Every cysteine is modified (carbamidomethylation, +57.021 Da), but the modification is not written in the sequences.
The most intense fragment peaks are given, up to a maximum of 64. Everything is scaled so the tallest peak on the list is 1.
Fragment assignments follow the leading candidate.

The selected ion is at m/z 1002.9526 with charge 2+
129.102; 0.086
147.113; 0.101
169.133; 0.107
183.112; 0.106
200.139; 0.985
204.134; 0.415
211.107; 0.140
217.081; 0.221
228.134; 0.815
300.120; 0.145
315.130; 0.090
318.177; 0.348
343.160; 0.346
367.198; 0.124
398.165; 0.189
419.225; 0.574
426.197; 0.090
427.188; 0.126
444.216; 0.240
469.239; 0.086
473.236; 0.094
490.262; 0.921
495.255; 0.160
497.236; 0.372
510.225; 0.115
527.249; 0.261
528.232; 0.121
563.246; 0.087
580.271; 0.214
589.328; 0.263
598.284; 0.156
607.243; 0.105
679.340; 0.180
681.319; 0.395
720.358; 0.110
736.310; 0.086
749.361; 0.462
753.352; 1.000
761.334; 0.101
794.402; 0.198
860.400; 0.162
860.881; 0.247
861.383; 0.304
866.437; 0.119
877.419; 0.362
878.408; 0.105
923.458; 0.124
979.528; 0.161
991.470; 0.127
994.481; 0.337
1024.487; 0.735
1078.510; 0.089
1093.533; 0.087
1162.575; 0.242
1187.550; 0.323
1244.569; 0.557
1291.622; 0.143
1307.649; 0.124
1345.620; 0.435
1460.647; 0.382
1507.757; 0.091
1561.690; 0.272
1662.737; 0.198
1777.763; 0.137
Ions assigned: y1 = 147.113 | y2 = 204.134 | y3 = 318.177 | y4 = 419.225 | y5 = 490.262 | y6 = 589.328 | y7 = 749.361 | y8 = 877.419 | y9 = 1024.487 | y10 = 1187.550 | y11 = 1244.569 | y12 = 1345.620 | y13 = 1460.647 | y14 = 1561.690 | y15 = 1662.737 | y16 = 1777.763 | b2 = 228.134 | b3 = 343.160 | b7 = 761.334 | y1-H2O = 129.102 | y5-NH3 = 473.236 | y8-NH3 = 860.400 | b2-NH3 = 211.107 | b4-H2O = 426.197 | b5-H2O = 527.249 | b5-NH3 = 528.232 | a2 = 200.139 | internal-DT = 217.081
Best hit: NLDTTDTGYFQCVATNGK [99%]
Modified residues: only the fixed ones; Monoisotopic mass: 2003.8895 Da; Backbone bonds with an ion: 16 of 17

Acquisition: Acquired with HCD fragmentation. Origin: chemical peptide synthesis.